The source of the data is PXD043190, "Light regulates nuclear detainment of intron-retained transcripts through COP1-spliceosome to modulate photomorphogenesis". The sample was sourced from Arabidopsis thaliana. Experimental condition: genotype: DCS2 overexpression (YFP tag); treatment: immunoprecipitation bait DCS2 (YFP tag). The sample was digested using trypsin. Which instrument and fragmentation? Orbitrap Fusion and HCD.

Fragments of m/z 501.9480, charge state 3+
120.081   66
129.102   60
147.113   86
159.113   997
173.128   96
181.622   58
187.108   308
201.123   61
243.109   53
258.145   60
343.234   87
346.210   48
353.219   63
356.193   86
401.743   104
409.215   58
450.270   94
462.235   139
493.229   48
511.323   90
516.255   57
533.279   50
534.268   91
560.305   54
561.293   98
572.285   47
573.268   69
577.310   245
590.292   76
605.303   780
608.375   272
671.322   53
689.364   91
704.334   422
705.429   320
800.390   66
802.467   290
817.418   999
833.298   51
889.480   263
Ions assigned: 120.081 imm(F); 129.102 y1-H2O; 147.113 y1; 343.234 y3; 353.219 y7++; 401.743 y8++; 450.270 y9++; 511.323 y5; 516.255 b4-H2O; 534.268 b4; 577.310 a5; 605.303 b5; 608.375 y6; 705.429 y7
Candidate: REFTAPPPPPAPVK
Match probability: 99%
Mods: none
Molecular formula: C71H110N18O18
Mass error: -1.6 ppm
Explained intensity: 34%
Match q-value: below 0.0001
Precursor neutral mass: 1502.822 Da